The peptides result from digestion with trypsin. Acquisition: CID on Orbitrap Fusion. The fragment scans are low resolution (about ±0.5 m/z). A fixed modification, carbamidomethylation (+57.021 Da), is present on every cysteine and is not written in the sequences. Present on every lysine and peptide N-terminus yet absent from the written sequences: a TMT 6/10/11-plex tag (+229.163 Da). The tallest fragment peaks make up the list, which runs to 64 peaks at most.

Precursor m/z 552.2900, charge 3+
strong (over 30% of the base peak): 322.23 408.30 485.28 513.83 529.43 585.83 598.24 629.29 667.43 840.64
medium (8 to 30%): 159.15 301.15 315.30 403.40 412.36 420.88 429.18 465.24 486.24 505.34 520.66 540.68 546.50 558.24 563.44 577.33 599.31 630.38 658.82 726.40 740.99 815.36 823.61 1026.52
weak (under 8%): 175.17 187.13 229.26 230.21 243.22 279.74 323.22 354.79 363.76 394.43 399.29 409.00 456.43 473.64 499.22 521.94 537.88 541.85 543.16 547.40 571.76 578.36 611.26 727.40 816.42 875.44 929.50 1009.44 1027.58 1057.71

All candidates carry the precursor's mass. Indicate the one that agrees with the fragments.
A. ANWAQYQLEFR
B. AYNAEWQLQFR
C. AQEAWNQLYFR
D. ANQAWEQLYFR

Best fit: C
Matching b and y ions: 3 for A, 5 for B, 18 for C and 11 for D.

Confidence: 99%
Fragment ions:
159.15: Imm-W
175.17: y1
243.22: y3++
301.15: b1
315.30: b4++
322.23: y2
363.76: y5++
399.29: b5-H2O++
408.30: b5++
420.88: y6++
429.18: b2
465.24: b6++
485.28: y3
486.24: y3 13C
513.83: y7++
529.43: b7++
546.50: p-H2O+++
558.24: b3
585.83: b8++
598.24: y4
599.31: y4 13C
611.26: b4-H2O
629.29: b4
630.38: b4 13C
658.82: b9-H2O++ or b9-NH3++
667.43: b9++
726.40: y5
727.40: y5 13C
740.99: b10++
815.36: b5
816.42: b5 13C
929.50: b6
1009.44: y7-NH3
1026.52: y7
1027.58: y7 13C